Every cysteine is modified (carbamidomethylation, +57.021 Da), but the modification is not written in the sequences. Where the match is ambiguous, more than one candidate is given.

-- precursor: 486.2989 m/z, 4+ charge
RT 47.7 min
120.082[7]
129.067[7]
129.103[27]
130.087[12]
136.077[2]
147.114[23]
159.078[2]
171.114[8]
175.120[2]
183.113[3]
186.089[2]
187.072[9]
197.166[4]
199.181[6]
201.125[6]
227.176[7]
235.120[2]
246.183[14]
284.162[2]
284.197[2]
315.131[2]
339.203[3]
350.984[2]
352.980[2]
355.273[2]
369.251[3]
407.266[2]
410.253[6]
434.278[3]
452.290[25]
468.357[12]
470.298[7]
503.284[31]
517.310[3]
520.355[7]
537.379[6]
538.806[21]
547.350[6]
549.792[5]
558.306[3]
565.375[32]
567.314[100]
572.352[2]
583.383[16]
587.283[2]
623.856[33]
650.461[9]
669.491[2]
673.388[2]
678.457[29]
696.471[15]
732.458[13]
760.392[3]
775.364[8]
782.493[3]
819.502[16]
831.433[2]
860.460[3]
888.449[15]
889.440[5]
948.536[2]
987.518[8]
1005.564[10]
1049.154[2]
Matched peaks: 567.314 [y12++], 623.856 [y13++], 565.375 [b5-H2O], 503.284 [y10++], 678.457 [b6-H2O], 129.103 [y1-H2O], 452.290 [b4-H2O], 147.114 [y1], 538.806 [y11++], 583.383 [b5], 819.502 [y8], 696.471 [b6], 246.183 [y2], 732.458 [y7], 130.087 [y1-NH3], 468.357 [int. KLLL], 1005.564 [y10], 187.072 [int. GE], 171.114 [int. LG], 129.067 [int. GA], 470.298 [b4], 227.176 [int. LL], 410.253 [y8++], 547.350 [y5], 201.125 [a2], 199.181 [int. LL-CO], 339.203 [b3-H2O], 558.306 [y12-H2O++], 186.089 [int. GAG], 948.536 [y9], 315.131 [int. GAGE], 284.197 [int. LLG], 355.273 [int. KLL], 159.078 [int. GE-CO]
Top candidate: EVKLLLLGAGESGKSTIVK [confident]
Calculated monoisotopic mass: 1941.1510 Da
Precursor error: +8.0 ppm
Matched intensity: 81%
Cleavages seen: 12 of 18
Neutral mass: 1941.166 Da
Order not fixed by the main ion series: E1-L4, G13-K14, S15-I17

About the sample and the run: Organism(s): Homo sapiens. enzyme=trypsin. Acquired with HCD fragmentation.